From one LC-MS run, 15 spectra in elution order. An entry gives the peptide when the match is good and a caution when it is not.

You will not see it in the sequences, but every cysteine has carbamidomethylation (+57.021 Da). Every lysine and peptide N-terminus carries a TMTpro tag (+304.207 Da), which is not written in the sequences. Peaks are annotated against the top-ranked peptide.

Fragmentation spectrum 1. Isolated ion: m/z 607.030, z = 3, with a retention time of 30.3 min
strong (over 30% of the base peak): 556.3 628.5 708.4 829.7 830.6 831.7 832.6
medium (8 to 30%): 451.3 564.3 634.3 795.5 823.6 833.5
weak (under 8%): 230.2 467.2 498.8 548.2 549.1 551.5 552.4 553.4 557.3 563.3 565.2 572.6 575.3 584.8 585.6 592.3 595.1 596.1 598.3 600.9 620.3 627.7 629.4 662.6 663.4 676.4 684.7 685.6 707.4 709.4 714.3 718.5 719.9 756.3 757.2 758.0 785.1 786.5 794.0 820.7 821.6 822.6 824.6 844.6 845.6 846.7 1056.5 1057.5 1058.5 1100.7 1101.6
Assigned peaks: 451.3 -> y1, 552.4 -> y2, 708.4 -> y4, 823.6 -> y5, 628.5 -> y6++, 564.3 -> b3, 498.8 -> b4++, 556.3 -> b5++, 584.8 -> b6++, 634.3 -> b7++, 553.4 -> y2 13C, 565.2 -> b3 13C, 709.4 -> y4 13C, 824.6 -> y5 13C
Best candidate: SGN(+0.98)KDGVTK 0.99
Intensity explained: 36%
Stretches of unproven order: S1-N3

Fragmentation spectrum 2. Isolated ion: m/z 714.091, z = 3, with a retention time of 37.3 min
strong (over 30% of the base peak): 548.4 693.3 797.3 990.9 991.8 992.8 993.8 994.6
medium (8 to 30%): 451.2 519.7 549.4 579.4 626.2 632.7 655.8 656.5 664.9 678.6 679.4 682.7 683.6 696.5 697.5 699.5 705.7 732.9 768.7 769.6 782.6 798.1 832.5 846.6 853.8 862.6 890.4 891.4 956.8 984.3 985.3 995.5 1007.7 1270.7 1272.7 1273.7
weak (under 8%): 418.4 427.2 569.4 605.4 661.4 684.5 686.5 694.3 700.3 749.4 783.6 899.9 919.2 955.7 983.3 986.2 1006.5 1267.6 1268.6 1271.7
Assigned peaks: 451.2 -> y1, 548.4 -> y2, 626.2 -> y6++, 683.6 -> y7++, 418.4 -> b1, 661.4 -> b3, 890.4 -> b5, 797.3 -> b9++, 549.4 -> y2 13C
Best candidate: IQN(+0.98)NDNVGKPK 0.55; IQNN(+0.98)DNVGKPK 0.20; none of these 0.25
The site of the modification is ambiguous.

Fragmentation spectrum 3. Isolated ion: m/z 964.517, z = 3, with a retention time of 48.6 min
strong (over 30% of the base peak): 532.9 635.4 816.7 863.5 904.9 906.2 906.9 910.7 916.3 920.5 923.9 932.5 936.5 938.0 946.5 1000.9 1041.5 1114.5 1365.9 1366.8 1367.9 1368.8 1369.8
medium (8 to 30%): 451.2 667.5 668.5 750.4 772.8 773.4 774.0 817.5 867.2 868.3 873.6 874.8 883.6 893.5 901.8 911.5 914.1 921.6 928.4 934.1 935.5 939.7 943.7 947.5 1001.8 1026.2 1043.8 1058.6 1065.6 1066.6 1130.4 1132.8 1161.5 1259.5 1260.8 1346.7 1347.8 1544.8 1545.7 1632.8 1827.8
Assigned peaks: 532.9 -> y6++, 667.5 -> y9++, 1544.8 -> y11, 816.7 -> y12++, 901.8 -> y14++, 1043.8 -> y18++, 1259.5 -> b12, 1346.7 -> b13, 914.1 -> b18++, 1130.4 -> b19++, 1347.8 -> b13 13C
Best candidate: AGEGSVGGGLAVSPNPGDKPMTQR with an M+1 precursor 0.60; none of these 0.40

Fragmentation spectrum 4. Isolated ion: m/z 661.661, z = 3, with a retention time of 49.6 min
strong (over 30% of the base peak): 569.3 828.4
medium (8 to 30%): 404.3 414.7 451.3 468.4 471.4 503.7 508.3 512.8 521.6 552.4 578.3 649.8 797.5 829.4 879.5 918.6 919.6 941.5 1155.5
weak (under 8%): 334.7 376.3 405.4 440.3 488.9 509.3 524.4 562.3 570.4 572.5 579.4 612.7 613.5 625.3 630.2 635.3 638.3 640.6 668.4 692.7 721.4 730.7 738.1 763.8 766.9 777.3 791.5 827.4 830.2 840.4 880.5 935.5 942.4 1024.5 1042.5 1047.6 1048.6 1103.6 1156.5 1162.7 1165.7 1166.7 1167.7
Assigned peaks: 451.3 -> y1, 508.3 -> y2, 668.4 -> y3, 334.7 -> y3++, 828.4 -> y4, 414.7 -> y4++, 572.5 -> y7++, 840.4 -> b4, 1155.5 -> b7, 578.3 -> b7++, 766.9 -> b10++, 562.3 -> b2-H2O, 569.3 -> b7-H2O++, 471.4 -> y5++ or b5++, 512.8 -> b6-H2O++ or y6-H2O++, 521.6 -> b6++ or y6++, 649.8 -> b8-H2O++ or b8-NH3++, 941.5 -> y5 or b5, 509.3 -> y2 13C, 829.4 -> y4 13C, 1156.5 -> b7 13C
Best candidate: N(+0.98)CM(+15.99)LTTICCGK 0.70; none of these 0.30

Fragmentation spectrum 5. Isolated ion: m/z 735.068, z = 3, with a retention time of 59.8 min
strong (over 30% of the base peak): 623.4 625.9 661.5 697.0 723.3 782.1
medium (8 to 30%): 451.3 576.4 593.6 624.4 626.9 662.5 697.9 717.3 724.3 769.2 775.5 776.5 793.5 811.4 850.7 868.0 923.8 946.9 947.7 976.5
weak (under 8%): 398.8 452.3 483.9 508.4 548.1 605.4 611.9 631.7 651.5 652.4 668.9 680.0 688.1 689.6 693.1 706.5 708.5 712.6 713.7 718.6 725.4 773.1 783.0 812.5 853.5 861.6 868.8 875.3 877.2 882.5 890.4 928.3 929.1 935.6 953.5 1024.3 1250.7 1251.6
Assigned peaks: 451.3 -> y1, 508.4 -> y2, 623.4 -> y3, 811.4 -> y5, 882.5 -> y6, 953.5 -> y7, 853.5 -> b5, 576.4 -> b8++, 1250.7 -> b9, 625.9 -> b9++, 661.5 -> b10++, 697.0 -> b11++, 877.2 -> b15++, 605.4 -> y3-H2O, 706.5 -> y4-H2O, 793.5 -> y5-H2O, 935.6 -> y7-H2O, 782.1 -> b13-H2O++, 868.0 -> b15-H2O++, 452.3 -> y1 13C, 624.4 -> y3 13C, 812.5 -> y5 13C, 1251.6 -> b9 13C
Best candidate: GEFTNLQGVAASTN(+0.98)GK 0.90
Intensity explained: 54%
Stretches of unproven order: G1-N5, L6-G8, S12-T13

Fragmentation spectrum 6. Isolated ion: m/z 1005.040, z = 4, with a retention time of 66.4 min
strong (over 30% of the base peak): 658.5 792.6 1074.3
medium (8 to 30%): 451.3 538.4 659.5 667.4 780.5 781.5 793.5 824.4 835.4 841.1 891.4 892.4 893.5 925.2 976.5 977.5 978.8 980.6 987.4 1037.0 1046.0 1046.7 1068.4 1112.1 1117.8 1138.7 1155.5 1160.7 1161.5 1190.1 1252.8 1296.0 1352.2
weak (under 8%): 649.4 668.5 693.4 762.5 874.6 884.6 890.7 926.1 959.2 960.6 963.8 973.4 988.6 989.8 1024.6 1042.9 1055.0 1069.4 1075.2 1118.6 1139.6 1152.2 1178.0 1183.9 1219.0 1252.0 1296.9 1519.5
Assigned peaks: 451.3 -> y1, 538.4 -> y2, 667.4 -> y3, 780.5 -> y4, 980.6 -> y6, 658.5 -> b6++, 792.6 -> b9++, 841.1 -> b10++, 925.2 -> b12++, 1046.0 -> b14++, 1074.3 -> b15++, 1296.0 -> b19++, 649.4 -> y3-H2O, 762.5 -> y4-H2O, 1138.7 -> y8 or b16++, 668.5 -> y3 13C, 781.5 -> y4 13C
Best candidate: TGQEYKPGNPPAEIGQNISSNSSASILESK with an M+1 precursor 0.40; TGQEYKPGNPPAEIGQN(+0.98)ISSNSSASILESK 0.15; TGQEYKPGN(+0.98)PPAEIGQNISSNSSASILESK 0.10; TGQEYKPGNPPAEIGQNISSN(+0.98)SSASILESK 0.10; none of these 0.25

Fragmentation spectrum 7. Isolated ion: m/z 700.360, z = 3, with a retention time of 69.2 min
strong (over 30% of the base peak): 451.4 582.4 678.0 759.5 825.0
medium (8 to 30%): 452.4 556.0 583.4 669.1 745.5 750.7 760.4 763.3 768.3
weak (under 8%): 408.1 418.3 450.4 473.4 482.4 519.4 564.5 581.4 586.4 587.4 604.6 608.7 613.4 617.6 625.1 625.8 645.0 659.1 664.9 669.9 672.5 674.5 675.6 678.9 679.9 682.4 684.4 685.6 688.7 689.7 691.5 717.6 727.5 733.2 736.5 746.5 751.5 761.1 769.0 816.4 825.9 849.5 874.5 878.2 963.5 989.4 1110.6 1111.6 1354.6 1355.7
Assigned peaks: 451.4 -> y1, 582.4 -> y2, 745.5 -> y3, 874.5 -> y4, 989.4 -> y5, 625.8 -> y7++, 418.3 -> b1, 519.4 -> b2, 849.5 -> b5, 963.5 -> b6, 482.4 -> b6++, 1110.6 -> b7, 556.0 -> b7++, 613.4 -> b8++, 1354.6 -> b9, 678.0 -> b9++, 759.5 -> b10++, 825.0 -> b11++, 727.5 -> y3-H2O, 669.1 -> b9-H2O++, 750.7 -> b10-H2O++, 452.4 -> y1 13C, 583.4 -> y2 13C, 746.5 -> y3 13C, 1111.6 -> b7 13C, 1355.7 -> b9 13C
Best candidate: LTN(+0.98)SQNFDEYMK 0.95
Intensity explained: 73%
Stretches of unproven order: N3-Q5

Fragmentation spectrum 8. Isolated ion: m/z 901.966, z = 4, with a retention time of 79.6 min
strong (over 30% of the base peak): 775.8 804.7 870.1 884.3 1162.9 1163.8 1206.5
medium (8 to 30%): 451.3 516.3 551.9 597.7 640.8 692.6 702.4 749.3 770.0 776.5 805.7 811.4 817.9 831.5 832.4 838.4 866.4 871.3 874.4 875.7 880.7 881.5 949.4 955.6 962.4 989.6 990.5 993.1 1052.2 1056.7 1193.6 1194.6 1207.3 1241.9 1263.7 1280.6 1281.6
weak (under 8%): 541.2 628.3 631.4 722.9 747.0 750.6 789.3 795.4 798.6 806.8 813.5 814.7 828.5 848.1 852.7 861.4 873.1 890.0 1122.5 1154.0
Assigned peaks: 451.3 -> y1, 692.6 -> y6++, 949.4 -> y11++, 1056.7 -> y13++, 1162.9 -> y15++, 775.8 -> y15+++, 1206.5 -> y16++, 804.7 -> y16+++, 1241.9 -> y17++, 631.4 -> b2, 702.4 -> b3, 831.5 -> b4, 1122.5 -> b6, 1193.6 -> b7, 1280.6 -> b8, 813.5 -> b4-H2O, 962.4 -> b5 or b14++, 832.4 -> b4 13C, 1194.6 -> b7 13C, 1281.6 -> b8 13C
Best candidate: YYAEMCASPDQSDTALLEEELKK with an M+1 precursor 0.99
Intensity explained: 44%
Stretches of unproven order: Y1-Y2, M5-C6, P9-D10, Q11-S12, D13-L17, E18-K22

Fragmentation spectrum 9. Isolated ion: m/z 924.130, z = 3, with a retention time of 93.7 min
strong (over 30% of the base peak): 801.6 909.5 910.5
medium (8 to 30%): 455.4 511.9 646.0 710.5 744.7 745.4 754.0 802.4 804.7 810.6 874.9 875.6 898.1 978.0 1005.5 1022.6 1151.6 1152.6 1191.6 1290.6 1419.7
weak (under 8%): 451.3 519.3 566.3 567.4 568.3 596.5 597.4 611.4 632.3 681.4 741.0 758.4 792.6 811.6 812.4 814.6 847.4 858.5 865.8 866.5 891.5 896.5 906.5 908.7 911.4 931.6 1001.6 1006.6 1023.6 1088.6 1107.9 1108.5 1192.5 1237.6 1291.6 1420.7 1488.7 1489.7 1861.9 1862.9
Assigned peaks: 451.3 -> y1, 566.3 -> y2, 681.4 -> y3, 812.4 -> y4, 909.5 -> y5, 455.4 -> y5++, 1022.6 -> y6, 511.9 -> y6++, 1151.6 -> y7, 741.0 -> y10++, 597.4 -> b2, 858.5 -> b5, 1191.6 -> b8, 1290.6 -> b9, 646.0 -> b9++, 1419.7 -> b10, 710.5 -> b10++, 754.0 -> b11++, 810.6 -> b12++, 1861.9 -> b14, 931.6 -> b14++, 891.5 -> y5-H2O, 1488.7 -> b11-H2O, 801.6 -> b12-H2O++ or b4, 910.5 -> y5 13C, 1023.6 -> y6 13C, 1152.6 -> y7 13C, 1192.5 -> b8 13C, 1291.6 -> b9 13C, 1420.7 -> b10 13C, 1489.7 -> b11-H2O 13C, 1862.9 -> b14 13C
Best candidate: EYFGGFGEVESIELPMDN(+0.98)K 0.99
Intensity explained: 67%
Stretches of unproven order: E1-Y2, F3-G5, F6-E8

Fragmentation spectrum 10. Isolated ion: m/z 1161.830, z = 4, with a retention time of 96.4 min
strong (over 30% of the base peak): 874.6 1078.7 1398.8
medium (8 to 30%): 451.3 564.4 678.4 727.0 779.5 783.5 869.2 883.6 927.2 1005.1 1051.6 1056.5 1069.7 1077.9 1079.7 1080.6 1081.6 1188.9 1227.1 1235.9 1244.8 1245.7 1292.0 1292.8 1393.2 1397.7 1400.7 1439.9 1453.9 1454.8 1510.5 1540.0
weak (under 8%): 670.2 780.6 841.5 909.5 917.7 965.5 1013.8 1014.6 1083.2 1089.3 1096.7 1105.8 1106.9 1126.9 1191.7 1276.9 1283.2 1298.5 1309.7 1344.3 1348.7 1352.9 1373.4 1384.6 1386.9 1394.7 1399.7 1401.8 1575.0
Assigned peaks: 451.3 -> y1, 564.4 -> y2, 678.4 -> y3, 779.5 -> y4, 965.5 -> y6, 1394.7 -> y10, 1096.7 -> y16++, 1244.8 -> y19++, 1352.9 -> y21++, 1439.9 -> y23++, 1540.0 -> y25++, 1056.5 -> b7, 727.0 -> b11++, 783.5 -> b12++, 883.6 -> b14++, 927.2 -> b15++, 1078.7 -> b18++, 1292.0 -> b22++, 1453.9 -> b24++, 1510.5 -> b25++, 1575.0 -> b26++, 874.6 -> b14-H2O++, 1069.7 -> b18-H2O++, 1283.2 -> b22-H2O++, 780.6 -> y4 13C
Best candidate: VTN(+0.98)GEHLPADLISLSSSEPQAMCYIETSNLDGETNLK with an M+1 precursor 0.90
Intensity explained: 47%
Stretches of unproven order: V1-L7, P8-L11, S13-L14, S17-E18, P19-A21, C23-Y24, S28-D31, G32-E33

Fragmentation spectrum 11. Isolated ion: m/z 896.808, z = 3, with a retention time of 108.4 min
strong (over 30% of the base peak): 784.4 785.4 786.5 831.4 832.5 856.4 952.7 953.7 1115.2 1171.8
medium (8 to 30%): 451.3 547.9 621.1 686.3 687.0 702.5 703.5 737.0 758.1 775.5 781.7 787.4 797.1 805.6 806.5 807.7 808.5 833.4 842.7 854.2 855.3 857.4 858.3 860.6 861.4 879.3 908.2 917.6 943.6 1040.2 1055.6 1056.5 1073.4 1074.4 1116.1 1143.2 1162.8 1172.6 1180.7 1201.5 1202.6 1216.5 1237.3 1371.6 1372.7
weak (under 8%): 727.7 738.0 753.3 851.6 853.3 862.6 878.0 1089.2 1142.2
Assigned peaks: 785.4 -> y7, 856.4 -> y8, 1056.5 -> y10, 1216.5 -> y11, 702.5 -> b4, 831.4 -> b5, 1201.5 -> b9, 1371.6 -> b11, 686.3 -> b11++, 737.0 -> b12++, 860.6 -> b14++, 952.7 -> b16++, 1115.2 -> b19++, 1171.8 -> b20++, 851.6 -> b14-H2O++, 908.2 -> b15-H2O++, 943.6 -> b16-H2O++, 1162.8 -> b20-H2O++, 786.5 -> y7 13C, 832.5 -> b5 13C, 857.4 -> y8 13C, 1372.7 -> b11 13C
Best candidate: ALNVEPDGTGLTCSLAPN(+0.98)IISQL 0.80; ALN(+0.98)VEPDGTGLTCSLAPNIISQL 0.05; none of these 0.15
The site of the modification is ambiguous.

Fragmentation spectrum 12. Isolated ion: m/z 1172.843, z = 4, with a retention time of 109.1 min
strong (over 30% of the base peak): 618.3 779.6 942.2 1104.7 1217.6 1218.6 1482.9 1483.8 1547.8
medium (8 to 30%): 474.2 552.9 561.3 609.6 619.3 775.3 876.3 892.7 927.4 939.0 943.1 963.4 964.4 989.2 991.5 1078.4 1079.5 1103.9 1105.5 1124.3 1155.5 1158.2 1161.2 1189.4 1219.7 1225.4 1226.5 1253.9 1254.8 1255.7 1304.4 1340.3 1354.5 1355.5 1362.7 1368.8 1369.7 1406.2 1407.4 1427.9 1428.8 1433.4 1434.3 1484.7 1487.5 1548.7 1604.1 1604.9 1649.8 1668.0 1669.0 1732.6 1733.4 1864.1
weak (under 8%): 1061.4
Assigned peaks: 474.2 -> y5, 561.3 -> y6, 618.3 -> y7, 775.3 -> y8, 876.3 -> y9, 963.4 -> y10, 1078.4 -> y11, 1225.4 -> y12, 1354.5 -> y13, 1158.2 -> y32+++, 991.5 -> b6, 552.9 -> b7++, 1217.6 -> b8, 779.6 -> b11++, 892.7 -> b13++, 942.2 -> b14++, 1189.4 -> b19++, 1253.9 -> b20++, 1304.4 -> b21++, 1368.8 -> b22++, 1433.4 -> b23++, 1482.9 -> b24++, 1604.1 -> b26++, 1668.0 -> b27++, 1732.6 -> b28++, 1061.4 -> y11-NH3, 619.3 -> y7 13C, 964.4 -> y10 13C, 1079.5 -> y11 13C, 1218.6 -> b8 13C, 1226.5 -> y12 13C, 1355.5 -> y13 13C
Best candidate: LSELEDLLPSRPEVPNIIGETEEVELQEFDSTR(+0.98)GSGGGQR 0.90
Intensity explained: 58%
Stretches of unproven order: L1-D6, P9-R11, P12-E13, P15-G19, E25-L26, G36-R40

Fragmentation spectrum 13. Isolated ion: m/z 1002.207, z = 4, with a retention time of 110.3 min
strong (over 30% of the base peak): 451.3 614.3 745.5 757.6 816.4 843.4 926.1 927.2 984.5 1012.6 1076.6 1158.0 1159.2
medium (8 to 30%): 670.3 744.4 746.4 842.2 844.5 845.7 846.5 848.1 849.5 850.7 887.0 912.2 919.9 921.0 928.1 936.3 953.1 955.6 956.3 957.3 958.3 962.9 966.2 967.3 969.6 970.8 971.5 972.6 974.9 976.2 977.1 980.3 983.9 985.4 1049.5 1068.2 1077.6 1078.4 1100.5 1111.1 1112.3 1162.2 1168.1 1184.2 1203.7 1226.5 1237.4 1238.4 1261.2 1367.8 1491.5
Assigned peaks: 451.3 -> y1, 614.3 -> y2, 745.5 -> y3, 816.4 -> y4, 926.1 -> y13++, 1076.6 -> y16++, 744.4 -> b4, 843.4 -> b5, 971.5 -> b6, 1100.5 -> b7, 1012.6 -> b15++, 1158.0 -> y17++ or b17++, 746.4 -> y3 13C, 844.5 -> b5 13C
Best candidate: NDPLVQEN(+0.98)GCEEYGIMCPMEEVMSAAMYK with an M+1 precursor 0.85; none of these 0.15
Intensity explained: 35%
Stretches of unproven order: N1-L4, N8-Y13, G14-I15, C17-A25

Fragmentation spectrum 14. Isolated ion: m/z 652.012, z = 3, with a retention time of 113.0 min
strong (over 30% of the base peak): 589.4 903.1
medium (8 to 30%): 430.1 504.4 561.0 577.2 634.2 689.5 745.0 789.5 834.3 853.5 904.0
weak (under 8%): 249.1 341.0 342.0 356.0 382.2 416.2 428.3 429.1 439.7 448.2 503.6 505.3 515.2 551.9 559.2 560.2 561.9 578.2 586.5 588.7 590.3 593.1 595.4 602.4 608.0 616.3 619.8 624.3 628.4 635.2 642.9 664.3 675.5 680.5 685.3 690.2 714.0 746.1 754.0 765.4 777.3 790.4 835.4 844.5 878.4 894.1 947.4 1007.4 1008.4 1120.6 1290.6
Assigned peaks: 249.1 -> y2, 448.2 -> y4, 577.2 -> y5, 664.3 -> y6, 777.3 -> y7, 834.3 -> y8, 947.4 -> y9, 505.3 -> b2, 634.2 -> b3, 765.4 -> b4, 878.4 -> b5, 1007.4 -> b6, 504.4 -> b6++, 1120.6 -> b7, 561.0 -> b7++, 589.4 -> b8++, 1290.6 -> b9, 689.5 -> b10++, 754.0 -> b11++, 789.5 -> b12++, 853.5 -> b13++, 903.1 -> b14++, 430.1 -> y4-H2O, 551.9 -> b7-H2O++, 680.5 -> b10-H2O++, 745.0 -> b11-H2O++, 844.5 -> b13-H2O++, 894.1 -> b14-H2O++, 578.2 -> y5 13C, 635.2 -> b3 13C, 835.4 -> y8 13C, 1008.4 -> b6 13C
Best candidate: SLEMLELGLSEAQVM 0.90
Intensity explained: 80%
Stretches of unproven order: S1-L2

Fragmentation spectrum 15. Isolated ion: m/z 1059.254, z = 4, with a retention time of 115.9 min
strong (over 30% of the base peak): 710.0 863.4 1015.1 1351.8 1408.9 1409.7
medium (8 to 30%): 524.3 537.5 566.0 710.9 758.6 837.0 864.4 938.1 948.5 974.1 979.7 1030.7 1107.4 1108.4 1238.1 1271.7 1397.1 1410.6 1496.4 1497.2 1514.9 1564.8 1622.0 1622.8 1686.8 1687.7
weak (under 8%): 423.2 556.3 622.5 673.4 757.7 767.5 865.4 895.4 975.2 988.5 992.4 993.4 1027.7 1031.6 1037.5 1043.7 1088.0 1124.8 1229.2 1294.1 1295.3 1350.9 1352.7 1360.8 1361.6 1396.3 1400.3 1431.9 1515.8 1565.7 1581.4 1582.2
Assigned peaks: 423.2 -> y4, 524.3 -> y5, 863.4 -> y8, 992.4 -> y9, 1107.4 -> y10, 710.0 -> y13++, 767.5 -> y14++, 1088.0 -> y19++, 1360.8 -> y23++, 1396.3 -> y24++, 1431.9 -> y25++, 1496.4 -> y26++, 1581.4 -> y28++, 673.4 -> b4, 537.5 -> b8++, 566.0 -> b9++, 974.1 -> b16++, 1030.7 -> b17++, 1229.2 -> b20++, 1408.9 -> b23++, 1622.0 -> b27++, 1686.8 -> b28++, 1514.9 -> b13 or b25++, 864.4 -> y8 13C, 1108.4 -> y10 13C
Best candidate: ALALTGNQGIEAAMDWLMEHEDDPDVDEPLETPLGH 0.90
Intensity explained: 46%
Stretches of unproven order: A1-L4, T5-Q8, M14-W16, M18-H20, E21-D22, P24-V26, P29-E31, P33-H36

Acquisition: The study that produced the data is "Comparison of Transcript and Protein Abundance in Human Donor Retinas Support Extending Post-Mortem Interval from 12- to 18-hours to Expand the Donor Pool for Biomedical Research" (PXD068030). Taxonomy: Homo sapiens. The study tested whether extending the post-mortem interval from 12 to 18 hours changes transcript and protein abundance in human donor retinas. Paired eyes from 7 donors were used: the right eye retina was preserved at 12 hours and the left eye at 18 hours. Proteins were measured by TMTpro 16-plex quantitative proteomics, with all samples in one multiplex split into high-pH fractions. Experimental condition: material: retina (macular punch inferior to fovea); mixed in multiplex: post-mortem interval 12 h and 18 h, 7 donors; fraction: high pH fraction 24% acetonitrile. The digest was prepared with trypsin. Instrument: Orbitrap Eclipse (fragmentation by CID). Low-resolution MS/MS; allow 0.5 m/z on fragment masses.